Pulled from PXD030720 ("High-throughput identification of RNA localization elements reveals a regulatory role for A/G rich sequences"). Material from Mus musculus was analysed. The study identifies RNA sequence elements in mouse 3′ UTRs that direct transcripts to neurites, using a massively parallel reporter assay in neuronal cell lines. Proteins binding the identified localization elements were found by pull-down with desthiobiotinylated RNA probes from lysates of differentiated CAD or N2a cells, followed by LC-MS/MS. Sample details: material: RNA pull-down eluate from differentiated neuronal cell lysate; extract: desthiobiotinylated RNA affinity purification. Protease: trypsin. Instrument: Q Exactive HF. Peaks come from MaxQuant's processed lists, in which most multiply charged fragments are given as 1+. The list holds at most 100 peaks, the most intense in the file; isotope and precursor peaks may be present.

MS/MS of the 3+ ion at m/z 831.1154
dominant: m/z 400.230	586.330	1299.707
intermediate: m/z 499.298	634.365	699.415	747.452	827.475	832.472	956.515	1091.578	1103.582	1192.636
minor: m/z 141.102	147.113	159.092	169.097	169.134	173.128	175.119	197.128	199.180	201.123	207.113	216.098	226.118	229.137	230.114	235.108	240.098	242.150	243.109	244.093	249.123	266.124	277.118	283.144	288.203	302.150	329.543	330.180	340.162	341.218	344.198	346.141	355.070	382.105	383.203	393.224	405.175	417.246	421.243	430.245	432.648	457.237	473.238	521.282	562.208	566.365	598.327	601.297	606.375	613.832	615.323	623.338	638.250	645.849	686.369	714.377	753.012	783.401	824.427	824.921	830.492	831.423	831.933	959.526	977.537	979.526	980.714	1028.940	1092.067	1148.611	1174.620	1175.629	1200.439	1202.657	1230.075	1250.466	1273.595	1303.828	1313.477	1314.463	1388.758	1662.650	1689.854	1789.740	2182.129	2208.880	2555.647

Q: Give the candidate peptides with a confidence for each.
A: AAIHQILTENTPVFEQLSVPQR (prob. 99%)

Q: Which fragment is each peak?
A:
m/z 169.13: int. PV-CO
m/z 173.13: int. LS-CO
m/z 175.12: y1
m/z 197.13: int. PV
m/z 201.12: int. LS
m/z 216.10: int. NT
m/z 226.12: int. PQ
m/z 242.15: int. QI
m/z 244.09: int. EN
m/z 249.12: int. FE-CO
m/z 266.12: int. HQ
m/z 277.12: int. FE
m/z 344.20: int. PVF
m/z 383.20: y3-NH3
m/z 393.22: b4
m/z 400.23: y3
m/z 405.18: int. FEQ
m/z 473.24: int. PVFE
m/z 499.30: y4
m/z 521.28: b5
m/z 586.33: y5
m/z 601.30: int. PVFEQ
m/z 606.38: a6
m/z 634.37: b6
m/z 686.37: b13-NH3²⁺
m/z 699.42: y6
m/z 714.38: int. PVFEQL
m/z 747.45: b7
m/z 824.43: b15-NH3²⁺
m/z 827.48: y7
m/z 956.52: y8
m/z 959.53: b9-H2O
m/z 977.54: b9
m/z 1091.58: b10
m/z 1103.58: y9
m/z 1174.62: b11-H2O
m/z 1175.63: b11-H2O iso1
m/z 1192.64: b11
m/z 1202.66: y10
m/z 1299.71: y11
m/z 1388.76: b13

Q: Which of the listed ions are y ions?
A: y1, y3, y4, y5, y6, y7, y8, y9, y10 and y11.

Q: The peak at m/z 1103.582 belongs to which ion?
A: The ion y9 gives the peak at m/z 1103.582; it corresponds to the last 9 residues (FEQLSVPQR), charge 1+.

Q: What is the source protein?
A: Tudor and KH domain-containing protein (Tdrkh, Q80VL1), residues 113 to 134.